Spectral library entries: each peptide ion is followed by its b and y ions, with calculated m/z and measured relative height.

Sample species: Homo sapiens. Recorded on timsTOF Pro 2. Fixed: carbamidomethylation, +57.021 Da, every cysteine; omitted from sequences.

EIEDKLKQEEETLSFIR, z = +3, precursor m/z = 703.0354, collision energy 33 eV
435.271[14] (y3)
522.303[78] (y4)
690.362[71] (y11 2+)
736.435[14] (y6)
746.904[65] (y12 2+)
865.478[36] (y7)
868.465[100] (y14 2+)
932.986[33] (y15 2+)
1123.563[57] (y9)
1379.717[15] (y11)

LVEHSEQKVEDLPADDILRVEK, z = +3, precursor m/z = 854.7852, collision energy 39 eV
342.202[19] (b3)
436.764[6] (y7 2+)
476.248[31] (b8 2+)
479.261[53] (b4)
494.277[70] (y8 2+)
525.783[39] (b9 2+)
529.796[17] (y9 2+)
531.325[28] (y4)
566.293[35] (b5)
578.322[100] (y10 2+)
590.304[26] (b10 2+)
634.864[19] (y11 2+)
644.409[34] (y5)
647.817[27] (b11 2+)
692.378[44] (y12 2+)
695.336[28] (b6)
704.359[58] (b12 2+)
756.899[20] (y13 2+)
757.493[32] (y6)
806.433[14] (y14 2+)
823.394[7] (b7)
845.918[23] (b15 2+)
870.481[30] (y15 2+)
872.520[23] (y7)
903.431[26] (b16 2+)
951.489[19] (b8)
959.973[17] (b17 2+)
987.547[12] (y8)
1016.515[13] (b18 2+)
1042.547[19] (y18 2+)
1058.584[49] (y9)
1094.566[7] (b19 2+)
1111.077[51] (y19 2+)
1144.100[45] (b20 2+)
1155.637[40] (y10)
1175.598[17] (y20 2+)
1179.600[6] (b10)
1208.621[7] (b21 2+)
1268.721[7] (y11)
1294.627[8] (b11)
1383.748[62] (y12)
1407.711[28] (b12)
1512.790[26] (y13)

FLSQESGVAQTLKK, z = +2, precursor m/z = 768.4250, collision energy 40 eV
261.160[38] (b2)
275.208[96] (y2)
348.192[25] (b3)
388.292[59] (y3)
489.340[29] (y4)
605.293[39] (b5)
617.398[73] (y5)
688.435[100] (y6)
787.504[32] (y7)
844.525[46] (y8)
931.557[12] (y9)
1275.690[51] (y12)

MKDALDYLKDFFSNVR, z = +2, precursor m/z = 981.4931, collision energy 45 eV
559.291[100] (b5)
622.331[63] (y5)
769.399[76] (y6)
1125.605[38] (y9)
1193.587[72] (b10)

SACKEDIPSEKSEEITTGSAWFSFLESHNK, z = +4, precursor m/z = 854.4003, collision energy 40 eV
261.156[59] (y2)
319.107[61] (b3)
364.190[43] (y6 2+)
398.215[47] (y3)
437.725[100] (y7 2+)
447.202[50] (b4)
485.247[20] (y4)
554.775[25] (y9 2+)
576.245[9] (b5)
614.289[37] (y5)
647.814[24] (y10 2+)
683.333[17] (y11 2+)
691.272[60] (b6)
727.373[20] (y6)
731.330[21] (b13 2+)
795.851[9] (b14 2+)
804.356[54] (b7)
805.884[35] (y14 2+)
856.407[56] (y15 2+)
874.442[57] (y7)
901.408[26] (b8)
912.949[9] (y16 2+)
953.441[50] (b17 2+)
961.474[45] (y8)
981.952[20] (b18 2+)
1060.986[9] (b20 2+)
1085.508[9] (y19 2+)
1108.542[90] (y9)
1154.026[18] (b21 2+)
1214.077[20] (y21 2+)
1294.621[20] (y10)
1344.610[27] (b24 2+)
1365.659[23] (y11)

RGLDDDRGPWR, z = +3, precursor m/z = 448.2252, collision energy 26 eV
327.214[16] (b3)
336.190[63] (y5 2+)
361.198[15] (y2)
393.704[72] (y6 2+)
414.702[26] (b7 2+)
442.241[42] (b4)
443.212[44] (b8 2+)
451.217[44] (y7 2+)
458.251[11] (y3)
491.739[32] (b9 2+)
508.731[19] (y8 2+)
515.273[52] (y4)
557.268[100] (b5)
565.273[25] (y9 2+)
593.784[19] (y10 2+)
672.295[9] (b6)

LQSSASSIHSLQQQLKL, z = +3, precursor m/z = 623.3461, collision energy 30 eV
242.150[50] (b2)
260.197[44] (y2)
373.281[36] (y3)
501.340[24] (y4)
629.398[42] (y5)
691.394[66] (y12 2+)
770.428[24] (y14 2+)
813.944[100] (y15 2+)
868.968[10] (b16 2+)
1239.633[11] (b12)
1367.691[18] (b13)

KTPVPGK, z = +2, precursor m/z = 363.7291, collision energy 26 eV
147.113[12] (y1)
204.134[13] (y2)
301.187[100] (y3)
327.203[6] (b3)
400.255[19] (y4)
497.308[20] (y5)
580.345[7] (b6)
598.356[20] (y6)

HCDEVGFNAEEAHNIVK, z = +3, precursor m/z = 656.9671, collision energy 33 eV
246.181[30] (y2)
298.097[52] (b2)
341.206[65] (y6 2+)
349.632[69] (b6 2+)
359.265[40] (y3)
413.124[87] (b3)
423.166[52] (b7 2+)
470.248[24] (y8 2+)
473.308[57] (y4)
480.187[27] (b8 2+)
505.767[63] (y9 2+)
515.706[100] (b9 2+)
542.166[66] (b4)
562.788[62] (y10 2+)
610.367[54] (y5)
641.235[98] (b5)
664.833[78] (y12 2+)
680.267[53] (b12 2+)
681.404[76] (y6)
698.256[86] (b6)
805.818[60] (b14 2+)
810.447[69] (y7)
836.402[25] (y15 2+)
845.325[45] (b7)
862.360[11] (b15 2+)
916.418[69] (y16 2+)
939.489[49] (y8)
959.368[49] (b8)
1010.527[27] (y9)
1030.405[31] (b9)
1124.569[42] (y10)
1159.447[25] (b10)
1271.638[12] (y11)
1288.490[14] (b11)
1359.527[13] (b12)

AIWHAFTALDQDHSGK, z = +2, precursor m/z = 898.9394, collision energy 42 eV
291.166[66] (y3)
371.208[14] (b3)
428.225[18] (y4)
508.267[95] (b4)
543.252[61] (y5)
579.304[68] (b5)
671.311[27] (y6)
726.372[47] (b6)
786.338[55] (y7)
827.420[32] (b7)
899.422[43] (y8)
970.459[64] (y9)
1071.506[16] (y10)
1126.568[49] (b10)
1218.575[88] (y11)
1289.612[66] (y12)
1369.654[34] (b12)
1426.671[100] (y13)
1506.712[39] (b13)

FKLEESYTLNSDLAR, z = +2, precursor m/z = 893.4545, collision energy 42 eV
276.171[11] (b2)
359.240[69] (y3)
389.255[62] (b3)
474.267[58] (y4)
518.297[37] (b4)
561.299[20] (y5)
647.340[57] (b5)
675.342[76] (y6)
734.372[28] (b6)
788.426[83] (y7)
889.474[100] (y8)
897.435[31] (b7)
1052.537[76] (y9)
1111.567[24] (b9)
1139.569[79] (y10)
1225.610[11] (b10)
1268.612[10] (y11)
1397.654[56] (y12)
1427.669[38] (b12)
1510.738[13] (y13)
1540.753[23] (b13)

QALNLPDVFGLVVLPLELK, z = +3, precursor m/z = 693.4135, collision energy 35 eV
599.376[38] (y5)
712.460[45] (y6)
752.394[100] (b7)
811.529[18] (y7)
851.462[18] (b8)
910.597[43] (y8)